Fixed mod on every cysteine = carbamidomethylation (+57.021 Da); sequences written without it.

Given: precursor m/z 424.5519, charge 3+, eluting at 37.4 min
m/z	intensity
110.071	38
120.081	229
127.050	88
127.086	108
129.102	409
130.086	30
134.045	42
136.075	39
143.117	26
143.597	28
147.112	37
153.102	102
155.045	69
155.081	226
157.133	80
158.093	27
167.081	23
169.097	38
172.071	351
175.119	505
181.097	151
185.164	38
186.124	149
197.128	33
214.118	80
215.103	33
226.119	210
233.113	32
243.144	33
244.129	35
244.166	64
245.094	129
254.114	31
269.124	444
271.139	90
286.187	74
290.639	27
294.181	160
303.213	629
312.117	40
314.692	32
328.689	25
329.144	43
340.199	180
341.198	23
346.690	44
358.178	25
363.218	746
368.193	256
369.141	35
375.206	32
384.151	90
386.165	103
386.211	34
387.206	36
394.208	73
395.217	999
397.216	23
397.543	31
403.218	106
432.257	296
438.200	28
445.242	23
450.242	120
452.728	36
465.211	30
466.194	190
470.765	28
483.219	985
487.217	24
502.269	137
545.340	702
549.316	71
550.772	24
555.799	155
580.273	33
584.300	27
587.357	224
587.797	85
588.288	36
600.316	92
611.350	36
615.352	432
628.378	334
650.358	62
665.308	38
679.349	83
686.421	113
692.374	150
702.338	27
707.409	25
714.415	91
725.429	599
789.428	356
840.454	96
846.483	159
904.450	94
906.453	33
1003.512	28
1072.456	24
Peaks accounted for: y1 = 175.119, y2 = 303.213, y3 = 432.257, y4 = 545.340, y5 = 692.374, y5^2 = 346.690, y6 = 789.428, y6^2 = 395.217, y7 = 904.450, y7^2 = 452.728, y8^2 = 502.269, y10^2 = 587.797, b2 = 155.081, b3 = 269.124, b4 = 368.193, b5 = 483.219, b6 = 580.273, y1-NH3 = 158.093, y2-NH3 = 286.187, y2-NH3^2 = 143.597, y5-CH4SO = 628.378, y5-CH4SO^2 = 314.692, y6-CH4SO = 725.429, y6-CH4SO^2 = 363.218, y6-H2O^2 = 386.211, y7-CH4SO = 840.454, y9-NH3^2 = 550.772, y10-CH4SO^2 = 555.799, b5-H2O = 465.211, b5-NH3 = 466.194, a2 = 127.086, a4 = 340.199, precursor-CH4SO^3 = 403.218, internal-GN = 172.071, internal-NV-CO = 186.124, internal-NV = 214.118, internal-VD = 215.103, internal-PM(+15.99) = 245.094, internal-GNV = 271.139, internal-NVD = 329.144, internal-PM(+15.99)L = 358.178, internal-GNVD = 386.165
Call: PGNVDPM(+15.99)LEKR, high
Calculated monoisotopic mass: 1270.6340 Da
Precursor mass error: -0.1 ppm
Intensity explained: 69%
Bond coverage: 10 of 10
Taxon: Homo sapiens
Observed mass: 1270.634 Da

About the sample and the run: This sample is of Homo sapiens origin. Peptide fragmentation: HCD.